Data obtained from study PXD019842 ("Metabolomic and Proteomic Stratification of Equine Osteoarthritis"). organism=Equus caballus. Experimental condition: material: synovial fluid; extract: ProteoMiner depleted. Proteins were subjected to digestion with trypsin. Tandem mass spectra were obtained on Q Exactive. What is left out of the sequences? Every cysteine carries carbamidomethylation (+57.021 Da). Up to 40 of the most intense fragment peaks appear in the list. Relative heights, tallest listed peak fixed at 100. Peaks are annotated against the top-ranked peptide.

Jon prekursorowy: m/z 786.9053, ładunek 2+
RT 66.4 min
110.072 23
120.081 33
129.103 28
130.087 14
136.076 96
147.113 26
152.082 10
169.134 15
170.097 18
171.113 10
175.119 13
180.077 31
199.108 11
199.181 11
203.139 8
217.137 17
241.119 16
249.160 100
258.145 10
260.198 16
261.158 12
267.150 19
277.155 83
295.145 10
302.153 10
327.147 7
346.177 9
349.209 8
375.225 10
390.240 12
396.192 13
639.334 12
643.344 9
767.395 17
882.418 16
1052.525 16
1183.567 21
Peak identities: 147.113 y1 +K | 260.198 y2 +L | 375.225 y3 +D | 639.334 y5 +TY | 767.395 y7 +GA | 882.418 y8 +D | 1052.525 y10 +GL | 1183.567 y11 +M | 277.155 b2 +YL | 390.240 b3 +I | 129.103 y1-H2O | 130.087 y1-NH3 | 249.160 a2 | 171.113 int GL | 302.153 int IMG | 136.076 imm. Y
Possible sequences:
1) YLIMGLDGATYDLK (confidence 99%)
Chemical formula: C72H113N15O22S | Explained intensity: 62% | Species: Equus caballus | Neutral mass: 1571.796 Da | Order taken from the database: Y1-L2, G5-L6, G8-A9, T10-Y11